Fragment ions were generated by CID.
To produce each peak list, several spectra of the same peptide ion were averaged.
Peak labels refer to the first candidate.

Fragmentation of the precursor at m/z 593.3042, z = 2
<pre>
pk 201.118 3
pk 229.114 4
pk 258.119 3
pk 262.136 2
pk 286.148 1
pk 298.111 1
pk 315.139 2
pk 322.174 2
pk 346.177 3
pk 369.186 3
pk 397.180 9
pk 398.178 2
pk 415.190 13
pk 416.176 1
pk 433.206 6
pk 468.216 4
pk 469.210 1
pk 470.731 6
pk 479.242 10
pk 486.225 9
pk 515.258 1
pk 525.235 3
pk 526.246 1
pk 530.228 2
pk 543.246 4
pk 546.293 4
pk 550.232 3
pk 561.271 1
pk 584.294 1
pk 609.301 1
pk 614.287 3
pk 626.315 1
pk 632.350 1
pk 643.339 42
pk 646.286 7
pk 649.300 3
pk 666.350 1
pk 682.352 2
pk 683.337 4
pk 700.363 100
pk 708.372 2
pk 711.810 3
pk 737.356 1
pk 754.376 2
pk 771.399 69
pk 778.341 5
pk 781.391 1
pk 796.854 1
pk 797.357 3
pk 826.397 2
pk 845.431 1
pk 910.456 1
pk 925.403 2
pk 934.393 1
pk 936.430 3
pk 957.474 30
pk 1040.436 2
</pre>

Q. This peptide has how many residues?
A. Number of residues: 11.

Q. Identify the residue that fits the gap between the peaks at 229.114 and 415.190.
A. The two peaks differ by 186.076; this matches tryptophan (W), residue mass 186.079.

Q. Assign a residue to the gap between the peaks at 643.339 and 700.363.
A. It works out to 57.024, which fits glycine (G) (residue mass 57.021).

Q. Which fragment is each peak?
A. {"346.18": "y3", "433.21": "y4", "546.29": "y5", "643.34": "y6", "322.17": "y6(2+)", "700.36": "y7", "771.40": "y8", "957.47": "y9", "479.24": "y9(2+)", "229.11": "b2", "415.19": "b3", "486.23": "b4", "543.25": "b5", "626.32": "y6-NH3", "682.35": "y7-H2O", "683.34": "y7-NH3", "754.38": "y8-NH3", "470.73": "y9-NH3(2+)", "397.18": "b3-H2O", "468.22": "b4-H2O", "525.24": "b5-H2O", "201.12": "a2", "515.26": "a5", "584.29": "parent-H2O(2+)", "258.12": "internal WA", "286.15": "internal VW", "315.14": "internal WAG", "398.18": "b3-H2O 13C", "526.25": "b5-H2O 13C"}

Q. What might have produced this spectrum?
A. {"EVWAGPLSGNR": "almost certain"}

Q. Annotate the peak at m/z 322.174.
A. The signal at m/z 322.174 corresponds to y6(2+), namely the last 6 residues (PLSGNR), charge 2+.